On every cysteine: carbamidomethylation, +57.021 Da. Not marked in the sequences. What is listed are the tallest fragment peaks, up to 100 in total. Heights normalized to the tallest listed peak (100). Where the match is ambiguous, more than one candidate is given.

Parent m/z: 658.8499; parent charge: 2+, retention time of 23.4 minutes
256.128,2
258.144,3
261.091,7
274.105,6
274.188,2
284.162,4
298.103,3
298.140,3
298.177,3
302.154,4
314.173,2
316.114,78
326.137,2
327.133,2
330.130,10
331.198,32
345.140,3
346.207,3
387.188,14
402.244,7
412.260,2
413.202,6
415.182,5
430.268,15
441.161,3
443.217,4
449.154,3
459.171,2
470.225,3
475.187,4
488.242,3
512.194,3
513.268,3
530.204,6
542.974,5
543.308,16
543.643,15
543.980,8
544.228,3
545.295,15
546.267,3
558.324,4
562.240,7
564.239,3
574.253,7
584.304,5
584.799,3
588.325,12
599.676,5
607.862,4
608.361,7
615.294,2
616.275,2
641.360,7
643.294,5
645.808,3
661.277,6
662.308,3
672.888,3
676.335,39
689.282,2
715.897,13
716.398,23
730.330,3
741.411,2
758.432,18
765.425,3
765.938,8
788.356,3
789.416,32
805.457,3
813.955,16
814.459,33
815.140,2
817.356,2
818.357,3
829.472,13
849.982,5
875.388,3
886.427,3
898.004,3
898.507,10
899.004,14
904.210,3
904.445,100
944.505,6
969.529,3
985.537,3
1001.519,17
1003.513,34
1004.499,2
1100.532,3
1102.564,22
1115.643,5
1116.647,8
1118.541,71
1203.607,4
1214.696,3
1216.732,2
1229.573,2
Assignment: LTTGDAVAWQVR
Confidence in the match: 90%
Chemical formula: C58H93N17O18; Theoretical neutral mass: 1315.6884 Da; Measured neutral mass: 1315.685 Da
Annotation: y2 = 274.188, b3-H2O = 298.177, y3 = 402.244, b5-H2O = 470.225, b5 = 488.242, y4 = 588.325, y6-NH3 = 741.411, y6 = 758.432, y7 = 829.472, y8 = 944.505, y9 = 1001.519, y10 = 1102.564, y11 = 1203.607
Likely interfering peptide: AEDVDLMDVSPK/2 at m/z 659.81, with b3 = 316.114, y3 = 331.198, b4 = 415.182, y4 = 430.268, y5 = 545.295, b6 = 643.294, y6 = 676.335, y7 = 789.416, y8 = 904.445, y9 = 1003.513, y10 = 1118.541

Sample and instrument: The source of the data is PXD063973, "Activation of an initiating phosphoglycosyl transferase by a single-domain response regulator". The sample originates from Myxococcus xanthus DK 1622. Digestion: trypsin. Peptides were fragmented with HCD and the spectra were recorded on Orbitrap Exploris 480.